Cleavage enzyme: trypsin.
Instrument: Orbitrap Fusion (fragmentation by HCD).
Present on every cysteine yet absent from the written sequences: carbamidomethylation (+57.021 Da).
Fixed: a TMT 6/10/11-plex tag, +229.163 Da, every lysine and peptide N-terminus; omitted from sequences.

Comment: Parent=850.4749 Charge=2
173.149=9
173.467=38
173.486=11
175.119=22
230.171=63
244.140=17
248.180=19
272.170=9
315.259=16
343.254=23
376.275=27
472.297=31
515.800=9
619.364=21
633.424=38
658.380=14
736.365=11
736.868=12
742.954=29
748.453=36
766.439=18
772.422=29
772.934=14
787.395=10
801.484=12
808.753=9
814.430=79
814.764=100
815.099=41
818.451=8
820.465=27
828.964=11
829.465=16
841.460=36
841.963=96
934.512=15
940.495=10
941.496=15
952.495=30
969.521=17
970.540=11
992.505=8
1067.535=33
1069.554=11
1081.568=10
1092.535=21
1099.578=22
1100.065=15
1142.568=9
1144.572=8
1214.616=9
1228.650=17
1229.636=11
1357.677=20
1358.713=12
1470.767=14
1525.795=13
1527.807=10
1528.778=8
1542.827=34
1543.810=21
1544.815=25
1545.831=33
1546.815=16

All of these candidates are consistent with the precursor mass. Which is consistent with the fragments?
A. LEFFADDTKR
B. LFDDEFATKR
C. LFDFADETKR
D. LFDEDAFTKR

A
Matched b and y ions stand at 12 for A, 5 for B, 5 for C and 5 for D.

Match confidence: 0.99
Labelled peaks: 175.119 y1 | 230.171 tag ion | 315.259 a1 | 343.254 b1 | 472.297 b2 | 619.364 b3 | 633.424 y3 | 748.453 y4 | 766.439 b4 | 841.460 parent-H2O²⁺ | 841.963 parent-NH3²⁺ | 934.512 y6 | 952.495 b6 | 1067.535 b7 | 1228.650 y8 | 1357.677 y9